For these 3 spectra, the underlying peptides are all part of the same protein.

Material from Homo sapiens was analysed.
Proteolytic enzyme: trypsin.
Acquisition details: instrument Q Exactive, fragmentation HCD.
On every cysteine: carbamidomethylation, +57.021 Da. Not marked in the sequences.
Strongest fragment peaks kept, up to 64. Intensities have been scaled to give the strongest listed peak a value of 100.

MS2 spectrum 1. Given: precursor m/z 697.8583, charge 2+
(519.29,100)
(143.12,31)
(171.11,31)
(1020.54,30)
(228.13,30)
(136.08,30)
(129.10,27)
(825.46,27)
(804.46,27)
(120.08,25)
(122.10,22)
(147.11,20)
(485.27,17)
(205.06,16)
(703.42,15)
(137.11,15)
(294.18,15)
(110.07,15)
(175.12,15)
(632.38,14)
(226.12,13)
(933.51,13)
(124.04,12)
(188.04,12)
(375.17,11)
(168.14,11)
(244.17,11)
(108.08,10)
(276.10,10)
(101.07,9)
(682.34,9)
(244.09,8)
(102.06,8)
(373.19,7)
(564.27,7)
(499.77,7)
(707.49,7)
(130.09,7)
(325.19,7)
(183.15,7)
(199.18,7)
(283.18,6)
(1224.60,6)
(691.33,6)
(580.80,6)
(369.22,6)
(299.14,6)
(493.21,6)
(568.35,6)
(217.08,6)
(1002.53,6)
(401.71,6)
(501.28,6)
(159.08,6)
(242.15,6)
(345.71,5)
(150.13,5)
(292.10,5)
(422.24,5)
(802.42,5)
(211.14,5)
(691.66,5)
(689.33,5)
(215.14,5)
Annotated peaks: y1 at 147.11; y2 at 294.18; y4 at 422.24; y5 at 519.29; y6 at 632.38; y7 at 703.42; y8 at 804.46; y9 at 933.51; y10 at 1020.54; y12 at 1224.60; b2 at 171.11; b3 at 228.13; b4 at 375.17; y1-H2O at 129.10; y1-NH3 at 130.09; y10-H2O at 1002.53; a2 at 143.12; internal LP-CO at 183.15; internal GM[+15.9949] at 205.06; internal LP at 211.14; internal SE at 217.08; internal PGA at 226.12; internal AGM[+15.9949] at 276.10; internal GM[+15.9949]S at 292.10; internal PGAF at 373.19; immonium E at 102.06; immonium F at 120.08
ID: VAGM[+15.9949]SETALPGAFK, very high

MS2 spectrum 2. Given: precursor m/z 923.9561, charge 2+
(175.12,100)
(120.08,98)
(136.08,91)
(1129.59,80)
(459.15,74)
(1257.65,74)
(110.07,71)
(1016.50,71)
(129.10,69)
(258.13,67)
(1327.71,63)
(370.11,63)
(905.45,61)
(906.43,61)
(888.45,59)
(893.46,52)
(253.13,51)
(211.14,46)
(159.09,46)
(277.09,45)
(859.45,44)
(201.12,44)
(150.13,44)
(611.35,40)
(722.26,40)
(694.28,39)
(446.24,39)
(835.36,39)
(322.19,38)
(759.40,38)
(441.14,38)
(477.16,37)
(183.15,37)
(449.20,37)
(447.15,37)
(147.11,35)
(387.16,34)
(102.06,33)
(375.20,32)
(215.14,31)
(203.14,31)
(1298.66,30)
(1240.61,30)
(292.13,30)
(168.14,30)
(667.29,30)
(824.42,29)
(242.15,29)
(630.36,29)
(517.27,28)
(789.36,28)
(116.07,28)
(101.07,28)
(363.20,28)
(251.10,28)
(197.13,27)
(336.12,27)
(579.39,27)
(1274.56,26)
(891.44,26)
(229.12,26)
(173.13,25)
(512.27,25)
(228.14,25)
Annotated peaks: y1 at 175.12; y3 at 375.20; y4 at 446.24; y5 at 517.27; y6 at 630.36; y7 at 759.40; y8 at 888.45; y9 at 1016.50; y10 at 1129.59; y11 at 1257.65; b4 at 477.16; y11-NH3 at 1240.61; b4-H2O at 459.15; a1 at 102.06; immonium Q at 101.07
ID: EAEM[+15.9949]IQLQEELAAAER, very high

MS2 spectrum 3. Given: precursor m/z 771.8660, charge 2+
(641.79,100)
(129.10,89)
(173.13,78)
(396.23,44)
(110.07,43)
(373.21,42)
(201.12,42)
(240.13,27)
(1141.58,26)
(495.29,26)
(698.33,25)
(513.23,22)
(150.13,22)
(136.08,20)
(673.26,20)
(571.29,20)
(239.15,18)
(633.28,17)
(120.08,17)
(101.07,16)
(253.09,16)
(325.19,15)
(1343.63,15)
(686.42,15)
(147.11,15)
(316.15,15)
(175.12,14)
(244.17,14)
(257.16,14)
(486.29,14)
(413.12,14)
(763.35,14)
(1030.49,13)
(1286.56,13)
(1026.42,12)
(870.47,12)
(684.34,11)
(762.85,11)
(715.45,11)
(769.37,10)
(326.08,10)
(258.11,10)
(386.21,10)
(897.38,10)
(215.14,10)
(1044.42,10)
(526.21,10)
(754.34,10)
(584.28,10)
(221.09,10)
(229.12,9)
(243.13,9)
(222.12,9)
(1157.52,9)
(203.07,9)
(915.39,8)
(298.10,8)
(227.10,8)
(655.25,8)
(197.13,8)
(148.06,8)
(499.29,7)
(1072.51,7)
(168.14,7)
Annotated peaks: y1 at 148.06; y4 at 513.23; y5 at 673.26; y7 at 915.39; y8 at 1044.42; y9 at 1157.52; y10 at 1286.56; b2 at 257.16; b3 at 386.21; b4 at 499.29; b7 at 870.47; b8 at 1030.49; b9++ at 584.28; b10++ at 641.79; b11++ at 698.33; y2-H2O at 243.13; y5-H2O at 655.25; y7-H2O at 897.38; y8-H2O at 1026.42; b2-H2O at 239.15; b2-NH3 at 240.13; b10-NH3++ at 633.28; parent-H2O++ at 762.85; parent-NH3++ at 763.35; internal CHD at 413.12; internal ICHD at 526.21; immonium Q at 101.07; immonium H at 110.07
ID: KQELEEICHDLE, very high

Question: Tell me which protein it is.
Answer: Myosin-9 (MYH9, P35579).